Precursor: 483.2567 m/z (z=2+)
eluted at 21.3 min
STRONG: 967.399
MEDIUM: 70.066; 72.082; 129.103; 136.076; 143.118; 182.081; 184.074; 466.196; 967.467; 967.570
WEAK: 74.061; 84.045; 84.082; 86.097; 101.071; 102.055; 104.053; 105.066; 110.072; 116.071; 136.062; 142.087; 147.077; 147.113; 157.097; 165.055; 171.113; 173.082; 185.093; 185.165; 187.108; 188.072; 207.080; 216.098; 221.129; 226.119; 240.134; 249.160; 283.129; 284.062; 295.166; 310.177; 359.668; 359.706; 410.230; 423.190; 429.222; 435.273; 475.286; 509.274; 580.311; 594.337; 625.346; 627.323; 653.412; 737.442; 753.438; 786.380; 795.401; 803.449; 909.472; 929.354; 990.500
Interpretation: AVSQAAQKY [0.99]
Modified residues: none | Bonds covered: 5 of 8 | Protein: Amyloid-beta A4 precursor protein-binding family B member 3 (APBB3, O95704) | Position in protein: 283-291 | Precursor neutral mass: 964.499 Da
Matched peaks:
72.082	imm V
84.045	imm Q-NH3
84.082	imm K-NH3
101.071	imm Q
136.076	imm Y
143.118	a2
171.113	b2
182.081	y1
240.134	b3-H2O
310.177	y2
509.274	y4
580.311	y5
795.401	y7

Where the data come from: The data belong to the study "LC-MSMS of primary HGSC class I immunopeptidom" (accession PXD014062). Sample: Homo sapiens. The sample: material: ovarian tumor tissue; clinical group: high-grade serous ovarian carcinoma; extract: MHC class I immunoprecipitated peptides (W6/32). Protease digestion: not performed. For these measurements the instrument was Q Exactive HF.